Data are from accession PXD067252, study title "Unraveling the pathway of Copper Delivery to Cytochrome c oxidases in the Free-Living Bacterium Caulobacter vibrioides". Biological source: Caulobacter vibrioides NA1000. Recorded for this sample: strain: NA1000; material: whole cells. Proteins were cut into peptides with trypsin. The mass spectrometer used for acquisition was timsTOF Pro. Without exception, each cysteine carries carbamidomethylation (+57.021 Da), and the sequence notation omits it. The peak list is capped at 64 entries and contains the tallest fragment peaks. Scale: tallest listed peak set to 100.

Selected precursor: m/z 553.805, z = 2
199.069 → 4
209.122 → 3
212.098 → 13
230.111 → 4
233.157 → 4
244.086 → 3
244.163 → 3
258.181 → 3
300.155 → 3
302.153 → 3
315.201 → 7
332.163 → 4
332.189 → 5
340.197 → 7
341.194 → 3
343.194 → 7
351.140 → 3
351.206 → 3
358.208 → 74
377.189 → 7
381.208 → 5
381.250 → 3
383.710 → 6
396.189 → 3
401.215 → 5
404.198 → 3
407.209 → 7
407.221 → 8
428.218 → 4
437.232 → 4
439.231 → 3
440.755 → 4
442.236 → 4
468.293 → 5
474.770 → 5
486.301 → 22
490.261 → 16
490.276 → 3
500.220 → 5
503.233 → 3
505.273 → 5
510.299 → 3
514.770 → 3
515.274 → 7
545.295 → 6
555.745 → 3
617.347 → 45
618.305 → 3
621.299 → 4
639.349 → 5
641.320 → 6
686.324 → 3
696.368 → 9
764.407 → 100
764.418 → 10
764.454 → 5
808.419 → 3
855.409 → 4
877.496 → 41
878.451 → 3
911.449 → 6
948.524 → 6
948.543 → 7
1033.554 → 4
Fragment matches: 212.098 b3-H2O+, 230.111 b3+, 315.201 a4+, 340.197 y4-H2O+, 343.194 b4+, 358.208 y4+, 407.209 int. FMK, 474.770 y9++, 486.301 y5+, 490.261 b5+, 545.295 p-NH3++, 617.347 y6+, 621.299 b6+, 764.407 y7+, 877.496 y8+, 948.524 y9+
Sequence: GTAIFMKPGGK [99%]
Modified residues: none | Monoisotopic mass: 1105.5954 Da | Intensity explained: 63% | Protein: Phosphohydrolase, MutT/nudix family (CCNA_01408, A0A0H3C7V2) | Taxon: Caulobacter vibrioides | Measured neutral mass: 1105.595 Da